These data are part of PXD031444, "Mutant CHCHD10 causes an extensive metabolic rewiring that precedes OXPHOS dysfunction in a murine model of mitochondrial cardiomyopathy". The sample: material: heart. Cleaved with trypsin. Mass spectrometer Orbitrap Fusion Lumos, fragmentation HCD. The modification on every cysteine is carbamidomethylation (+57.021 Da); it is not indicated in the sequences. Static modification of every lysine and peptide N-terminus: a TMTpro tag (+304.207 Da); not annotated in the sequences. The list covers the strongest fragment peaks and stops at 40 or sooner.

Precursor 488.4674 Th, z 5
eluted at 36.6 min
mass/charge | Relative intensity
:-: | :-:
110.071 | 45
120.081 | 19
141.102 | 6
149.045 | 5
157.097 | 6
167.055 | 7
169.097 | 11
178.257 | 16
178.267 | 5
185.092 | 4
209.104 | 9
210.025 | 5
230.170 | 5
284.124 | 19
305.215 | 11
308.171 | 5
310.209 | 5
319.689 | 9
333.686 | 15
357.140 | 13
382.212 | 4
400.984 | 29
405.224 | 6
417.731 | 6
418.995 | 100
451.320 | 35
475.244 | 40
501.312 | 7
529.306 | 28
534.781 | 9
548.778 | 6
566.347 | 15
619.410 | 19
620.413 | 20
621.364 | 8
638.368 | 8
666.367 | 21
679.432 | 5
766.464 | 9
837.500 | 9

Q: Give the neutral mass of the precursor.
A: In daltons, 2437.301, from (m/z − 1.00728) × 5.

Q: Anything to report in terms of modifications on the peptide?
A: Negative.

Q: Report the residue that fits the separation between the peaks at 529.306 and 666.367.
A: Observed difference: 137.061. Matching residue: histidine (H). Residue mass: 137.059.

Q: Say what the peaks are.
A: 110.07: immonium H, 475.24: b6 2+, 451.32: y1, 529.31: b2, 666.37: b3, 120.08: immonium F, 284.12: internal-PAD, 566.35: y2, 333.69: b3 2+, 305.22: cleaved tag, 169.10: internal-PA, 837.50: y5, 766.46: y4, 209.10: internal-HA, 638.37: a3, 621.36: y9 2+, 501.31: a2, 141.10: internal-PA-CO, 417.73: b5 2+, 405.22: internal-PAVH, 548.78: b7 2+, 679.43: y3, 308.17: internal-AVH, 382.21: b4 2+

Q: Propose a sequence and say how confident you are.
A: SHHPADFTPAVHASLDK, 0.99